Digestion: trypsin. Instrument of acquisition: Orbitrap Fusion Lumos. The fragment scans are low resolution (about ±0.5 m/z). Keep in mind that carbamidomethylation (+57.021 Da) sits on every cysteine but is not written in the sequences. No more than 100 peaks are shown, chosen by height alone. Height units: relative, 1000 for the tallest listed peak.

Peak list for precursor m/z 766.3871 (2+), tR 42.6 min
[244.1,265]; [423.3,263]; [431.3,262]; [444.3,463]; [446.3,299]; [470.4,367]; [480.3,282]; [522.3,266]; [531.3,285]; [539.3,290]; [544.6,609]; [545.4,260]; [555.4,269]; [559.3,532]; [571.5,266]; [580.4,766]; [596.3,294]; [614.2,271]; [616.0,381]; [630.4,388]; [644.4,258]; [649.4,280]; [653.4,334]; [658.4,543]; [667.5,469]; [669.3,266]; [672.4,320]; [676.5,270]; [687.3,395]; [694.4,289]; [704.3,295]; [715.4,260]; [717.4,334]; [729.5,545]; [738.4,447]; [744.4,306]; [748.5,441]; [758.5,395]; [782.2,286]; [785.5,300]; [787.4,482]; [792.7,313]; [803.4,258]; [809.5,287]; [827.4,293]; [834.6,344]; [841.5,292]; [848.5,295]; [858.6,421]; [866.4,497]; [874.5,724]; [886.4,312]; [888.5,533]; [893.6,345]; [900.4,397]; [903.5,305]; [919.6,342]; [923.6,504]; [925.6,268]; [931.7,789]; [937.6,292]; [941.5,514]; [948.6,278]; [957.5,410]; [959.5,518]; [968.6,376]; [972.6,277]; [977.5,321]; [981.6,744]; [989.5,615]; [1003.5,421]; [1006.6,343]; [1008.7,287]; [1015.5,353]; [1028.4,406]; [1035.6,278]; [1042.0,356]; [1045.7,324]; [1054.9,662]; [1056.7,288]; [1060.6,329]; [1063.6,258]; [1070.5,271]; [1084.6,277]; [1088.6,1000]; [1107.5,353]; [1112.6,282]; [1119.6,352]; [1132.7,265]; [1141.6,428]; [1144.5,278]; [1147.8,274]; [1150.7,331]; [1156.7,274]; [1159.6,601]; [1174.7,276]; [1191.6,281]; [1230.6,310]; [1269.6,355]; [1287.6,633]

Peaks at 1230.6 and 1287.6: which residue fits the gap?
The two peaks differ by 57.0; this matches glycine (G), residue mass 57.0.

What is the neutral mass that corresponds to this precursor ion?
1530.760 Da, from (m/z − 1.00728) × 2.

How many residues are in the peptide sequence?
15 residues.

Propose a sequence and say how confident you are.
MAQDIVETAEAAGIL 99%

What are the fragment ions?
444.3 (y5), 644.4 (y7), 874.5 (y9), 446.3 (b4), 559.3 (b5), 658.4 (b6), 787.4 (b7), 888.5 (b8), 959.5 (b9), 1088.6 (b10), 1159.6 (b11), 1230.6 (b12), 1287.6 (b13), 555.4 (y6-H2O), 941.5 (b9-H2O), 1070.5 (b10-H2O), 1269.6 (b13-H2O), 531.3 (a5)